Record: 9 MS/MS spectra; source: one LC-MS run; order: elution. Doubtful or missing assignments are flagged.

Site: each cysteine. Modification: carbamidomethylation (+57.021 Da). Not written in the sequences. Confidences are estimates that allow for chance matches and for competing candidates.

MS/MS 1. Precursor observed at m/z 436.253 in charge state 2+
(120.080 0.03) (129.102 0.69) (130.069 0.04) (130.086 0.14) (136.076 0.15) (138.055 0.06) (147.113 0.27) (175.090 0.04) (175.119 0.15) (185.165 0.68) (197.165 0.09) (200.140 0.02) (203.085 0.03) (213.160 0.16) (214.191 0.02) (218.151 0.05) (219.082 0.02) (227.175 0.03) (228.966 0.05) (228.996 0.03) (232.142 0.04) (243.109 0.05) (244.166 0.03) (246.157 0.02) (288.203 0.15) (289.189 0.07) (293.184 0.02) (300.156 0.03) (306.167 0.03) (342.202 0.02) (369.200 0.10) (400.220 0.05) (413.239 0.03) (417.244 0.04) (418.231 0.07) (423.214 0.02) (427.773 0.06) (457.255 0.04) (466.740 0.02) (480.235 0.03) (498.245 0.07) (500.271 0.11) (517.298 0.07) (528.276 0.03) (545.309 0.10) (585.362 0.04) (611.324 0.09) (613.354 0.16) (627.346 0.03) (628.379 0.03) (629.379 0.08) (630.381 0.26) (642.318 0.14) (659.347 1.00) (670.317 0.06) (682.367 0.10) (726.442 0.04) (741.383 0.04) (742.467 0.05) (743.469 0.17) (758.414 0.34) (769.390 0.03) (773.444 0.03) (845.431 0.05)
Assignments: y1 = 175.119; y2 = 288.203; y3 = 417.244; y4 = 545.309; y5 = 659.347; y6 = 758.414; b2 = 213.160; y3-NH3 = 400.220; y4-NH3 = 528.276; y5-NH3 = 642.318; y6-NH3 = 741.383; a2 = 185.165; NQ internal = 243.109
First choice: IVNQELR
P(correct): 95%
Mods: none; Chemical formula: C37H66N12O12
Apparently also in the isolation window: MAM(+15.99)NYAIEHGR [z=3] - b2 = 203.085; y2 = 232.142; y3 = 369.200; y4 = 498.245; y5 = 611.324; y6 = 682.367; y7 = 845.431

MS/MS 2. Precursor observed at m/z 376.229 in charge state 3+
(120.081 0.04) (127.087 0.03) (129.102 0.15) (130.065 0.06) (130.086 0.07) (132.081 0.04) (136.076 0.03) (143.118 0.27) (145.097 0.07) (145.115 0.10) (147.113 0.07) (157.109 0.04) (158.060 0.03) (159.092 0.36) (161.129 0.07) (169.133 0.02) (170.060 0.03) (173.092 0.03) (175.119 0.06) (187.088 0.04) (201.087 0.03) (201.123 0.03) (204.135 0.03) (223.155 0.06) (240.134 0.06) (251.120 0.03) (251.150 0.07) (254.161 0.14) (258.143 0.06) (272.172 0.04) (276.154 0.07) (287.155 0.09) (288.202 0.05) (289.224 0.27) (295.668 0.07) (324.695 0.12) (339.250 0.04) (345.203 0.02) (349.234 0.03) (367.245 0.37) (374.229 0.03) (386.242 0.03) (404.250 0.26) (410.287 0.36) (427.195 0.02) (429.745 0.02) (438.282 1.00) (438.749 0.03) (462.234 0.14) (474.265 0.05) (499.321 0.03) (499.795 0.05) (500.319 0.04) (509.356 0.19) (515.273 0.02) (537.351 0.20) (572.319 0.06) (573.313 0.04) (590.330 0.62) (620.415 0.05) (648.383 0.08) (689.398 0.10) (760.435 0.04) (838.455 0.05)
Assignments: y1 = 147.113; y5 = 689.398; y5^2 = 345.203; y6 = 760.435; b2 = 254.161; b3 = 367.245; b4 = 438.282; y1-H2O = 129.102; y1-NH3 = 130.086; b3-H2O = 349.234; b3-H2O^2 = 175.119; a3 = 339.250; a4 = 410.287; imm. W = 159.092
First choice: RPLAIWDKK
P(correct): 50%

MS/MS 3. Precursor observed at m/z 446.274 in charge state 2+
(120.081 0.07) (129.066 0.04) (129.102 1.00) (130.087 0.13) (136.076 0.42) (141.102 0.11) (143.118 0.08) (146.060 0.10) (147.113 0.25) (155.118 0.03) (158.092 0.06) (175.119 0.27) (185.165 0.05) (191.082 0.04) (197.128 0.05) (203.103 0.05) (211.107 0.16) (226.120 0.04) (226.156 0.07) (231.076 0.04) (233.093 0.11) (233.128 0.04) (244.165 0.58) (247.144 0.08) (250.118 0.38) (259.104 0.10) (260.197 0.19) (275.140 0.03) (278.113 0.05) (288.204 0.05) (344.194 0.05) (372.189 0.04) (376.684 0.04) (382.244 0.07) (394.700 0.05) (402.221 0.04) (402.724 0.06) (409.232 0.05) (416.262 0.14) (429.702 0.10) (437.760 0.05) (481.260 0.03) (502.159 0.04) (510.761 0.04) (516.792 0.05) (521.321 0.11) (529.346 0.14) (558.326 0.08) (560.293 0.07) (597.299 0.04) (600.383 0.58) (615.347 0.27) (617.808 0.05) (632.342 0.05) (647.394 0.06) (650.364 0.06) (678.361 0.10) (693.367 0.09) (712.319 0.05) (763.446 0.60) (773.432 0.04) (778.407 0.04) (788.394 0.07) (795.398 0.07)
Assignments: y1 = 175.119; y4 = 416.262; y5 = 529.346; y6 = 600.383; y7 = 763.446; y1-NH3 = 158.092; b2-NH3 = 275.140; prec-NH3^2 = 437.760; imm. Y = 136.076
First choice: KYAIAAVR
P(correct): 95%
Mods: none; Chemical formula: C41H70N12O10

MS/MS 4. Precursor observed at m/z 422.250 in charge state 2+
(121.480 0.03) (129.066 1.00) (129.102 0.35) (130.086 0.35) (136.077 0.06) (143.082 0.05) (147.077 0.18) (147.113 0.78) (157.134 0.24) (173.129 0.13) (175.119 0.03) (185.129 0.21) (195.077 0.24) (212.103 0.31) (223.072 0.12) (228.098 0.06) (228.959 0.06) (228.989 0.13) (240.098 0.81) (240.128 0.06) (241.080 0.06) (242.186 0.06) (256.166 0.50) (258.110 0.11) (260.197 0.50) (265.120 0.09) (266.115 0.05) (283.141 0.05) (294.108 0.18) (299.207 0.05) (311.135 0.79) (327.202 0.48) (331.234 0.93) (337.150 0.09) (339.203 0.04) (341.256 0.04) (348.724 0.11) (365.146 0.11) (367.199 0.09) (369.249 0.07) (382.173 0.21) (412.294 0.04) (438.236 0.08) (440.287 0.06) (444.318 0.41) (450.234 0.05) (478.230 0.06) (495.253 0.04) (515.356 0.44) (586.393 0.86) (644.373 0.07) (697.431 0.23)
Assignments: y1 = 147.113; y2 = 260.197; y3 = 331.234; y4 = 444.318; y5 = 515.356; y6 = 586.393; b2 = 258.110; y1-H2O = 129.102; y1-NH3 = 130.086; y2-H2O = 242.186; y7-NH3 = 697.431; b2-H2O = 240.098; b2-NH3 = 241.080; b3-H2O = 311.135; b4-H2O = 382.173; b5-H2O = 495.253; AA internal = 143.082; AI-CO internal = 157.134; AI internal = 185.129; AAI internal = 256.166; AAIA internal = 327.202; AIAL internal = 369.249
First choice: EQAAIALK
P(correct): 98%
Mods: none; Chemical formula: C37H66N10O12

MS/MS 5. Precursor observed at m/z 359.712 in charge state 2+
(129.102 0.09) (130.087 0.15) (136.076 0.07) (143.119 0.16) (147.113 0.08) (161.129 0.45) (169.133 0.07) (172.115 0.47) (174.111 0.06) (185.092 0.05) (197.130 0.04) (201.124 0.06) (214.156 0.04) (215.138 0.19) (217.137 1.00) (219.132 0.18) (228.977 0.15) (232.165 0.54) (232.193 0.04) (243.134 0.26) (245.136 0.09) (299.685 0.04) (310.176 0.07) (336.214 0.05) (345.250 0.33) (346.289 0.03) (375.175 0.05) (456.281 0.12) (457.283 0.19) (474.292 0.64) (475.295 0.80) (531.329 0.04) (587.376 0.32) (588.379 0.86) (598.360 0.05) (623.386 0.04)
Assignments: none
First choice: no reliable match

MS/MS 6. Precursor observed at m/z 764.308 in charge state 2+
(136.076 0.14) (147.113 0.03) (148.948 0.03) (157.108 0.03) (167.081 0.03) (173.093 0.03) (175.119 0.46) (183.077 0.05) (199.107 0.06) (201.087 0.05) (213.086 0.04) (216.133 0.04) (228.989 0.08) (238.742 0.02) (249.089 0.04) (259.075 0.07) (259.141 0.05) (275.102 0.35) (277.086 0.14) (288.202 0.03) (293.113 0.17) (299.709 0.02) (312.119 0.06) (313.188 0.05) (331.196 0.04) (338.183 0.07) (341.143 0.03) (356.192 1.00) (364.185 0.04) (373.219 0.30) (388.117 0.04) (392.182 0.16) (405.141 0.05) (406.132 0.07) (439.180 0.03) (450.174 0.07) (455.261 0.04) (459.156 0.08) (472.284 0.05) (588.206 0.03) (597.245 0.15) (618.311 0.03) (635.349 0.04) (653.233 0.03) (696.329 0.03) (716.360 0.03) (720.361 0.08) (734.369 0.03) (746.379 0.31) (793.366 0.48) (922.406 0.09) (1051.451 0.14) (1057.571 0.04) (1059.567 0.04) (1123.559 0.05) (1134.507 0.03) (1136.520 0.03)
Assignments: y1 = 175.119; y3 = 450.174; y4 = 597.245; y6 = 793.366; y7 = 922.406; y8 = 1051.451; b2 = 201.087; y1-H2O = 157.108; b2-H2O = 183.077; b3-H2O = 312.119; b4-H2O = 459.156; a2 = 173.093
First choice: EAEM(+15.99)EEPVFCDR
P(correct): 95%
Mods: oxidation on M4; Chemical formula: C62H94N16O25S2

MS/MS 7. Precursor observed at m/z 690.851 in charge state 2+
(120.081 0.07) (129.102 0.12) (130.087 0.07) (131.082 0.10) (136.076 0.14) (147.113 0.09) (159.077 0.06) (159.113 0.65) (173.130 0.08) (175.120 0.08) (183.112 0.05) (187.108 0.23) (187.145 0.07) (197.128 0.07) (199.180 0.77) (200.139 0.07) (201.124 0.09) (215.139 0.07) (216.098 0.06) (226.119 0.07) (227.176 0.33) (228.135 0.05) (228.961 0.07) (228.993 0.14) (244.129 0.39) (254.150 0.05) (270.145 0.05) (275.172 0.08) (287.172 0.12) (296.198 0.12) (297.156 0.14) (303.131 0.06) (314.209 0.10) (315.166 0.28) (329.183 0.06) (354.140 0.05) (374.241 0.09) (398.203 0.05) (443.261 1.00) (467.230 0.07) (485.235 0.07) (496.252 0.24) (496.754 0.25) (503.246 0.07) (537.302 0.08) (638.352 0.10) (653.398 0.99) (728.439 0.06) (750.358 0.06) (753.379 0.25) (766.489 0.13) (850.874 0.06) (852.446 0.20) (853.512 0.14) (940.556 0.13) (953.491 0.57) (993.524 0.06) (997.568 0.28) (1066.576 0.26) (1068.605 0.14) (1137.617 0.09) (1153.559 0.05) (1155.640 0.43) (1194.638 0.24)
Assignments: none
First choice: no reliable match
Several fragments fit a peptide of similar m/z: LISAGSSIPIPAGAK [z=2] - y1 = 147.113; b2 = 227.176; y3 = 275.172; b3 = 314.209; y5 = 443.261; y7 = 653.398; y9 = 853.512; y11 = 997.568; y12 = 1068.605; y13 = 1155.640

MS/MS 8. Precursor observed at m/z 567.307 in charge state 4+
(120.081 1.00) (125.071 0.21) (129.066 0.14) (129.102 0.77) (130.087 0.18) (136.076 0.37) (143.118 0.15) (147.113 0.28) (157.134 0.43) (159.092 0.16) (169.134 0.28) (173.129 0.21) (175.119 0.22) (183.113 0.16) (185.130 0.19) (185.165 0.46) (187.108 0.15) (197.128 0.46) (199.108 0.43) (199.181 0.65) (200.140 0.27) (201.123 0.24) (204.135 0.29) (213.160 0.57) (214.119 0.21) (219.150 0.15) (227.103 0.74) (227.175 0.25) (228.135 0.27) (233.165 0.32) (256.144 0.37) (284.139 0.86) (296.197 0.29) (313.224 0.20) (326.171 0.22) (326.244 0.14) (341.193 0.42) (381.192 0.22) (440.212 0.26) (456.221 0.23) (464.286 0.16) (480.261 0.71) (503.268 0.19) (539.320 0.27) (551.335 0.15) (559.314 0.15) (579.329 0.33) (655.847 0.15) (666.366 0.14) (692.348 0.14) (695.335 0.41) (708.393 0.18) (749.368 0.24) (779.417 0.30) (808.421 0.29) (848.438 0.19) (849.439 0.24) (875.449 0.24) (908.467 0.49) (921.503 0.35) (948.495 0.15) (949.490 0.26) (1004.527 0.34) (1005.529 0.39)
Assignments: y1 = 147.113; y2 = 204.135; y3 = 341.193; y4 = 456.221; y6 = 692.348; y7 = 749.368; y8 = 848.438; y10 = 1004.527; y11^2 = 559.314; y1-H2O = 129.102; y1-NH3 = 130.087; y2-NH3 = 187.108; b15-NH3^2 = 779.417; imm. W = 159.092; y10 isotope = 1005.529
First choice: AWPKVQPEVNIGVVGHVDHGK
P(correct): 90%
Mods: none; Chemical formula: C103H160N30O28

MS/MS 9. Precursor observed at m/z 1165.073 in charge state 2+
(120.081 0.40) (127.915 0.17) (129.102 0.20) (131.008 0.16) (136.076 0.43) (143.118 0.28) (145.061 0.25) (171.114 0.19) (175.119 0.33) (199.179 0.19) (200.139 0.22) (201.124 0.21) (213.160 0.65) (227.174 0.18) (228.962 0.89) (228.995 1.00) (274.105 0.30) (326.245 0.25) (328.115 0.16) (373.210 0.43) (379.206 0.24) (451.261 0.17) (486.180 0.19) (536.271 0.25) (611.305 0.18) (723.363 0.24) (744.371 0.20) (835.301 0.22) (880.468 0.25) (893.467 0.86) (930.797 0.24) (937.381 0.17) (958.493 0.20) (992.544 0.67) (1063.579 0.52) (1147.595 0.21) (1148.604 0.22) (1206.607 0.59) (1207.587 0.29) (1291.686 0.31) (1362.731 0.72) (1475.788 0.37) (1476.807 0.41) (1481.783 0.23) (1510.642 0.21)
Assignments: none
First choice: no reliable match

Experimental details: Sample conditions: organism: Metallosphaera javensis; material: whole cells; treatment: none (host monoculture). Protease used: trypsin. Run on Orbitrap Exploris 480, fragmented with HCD.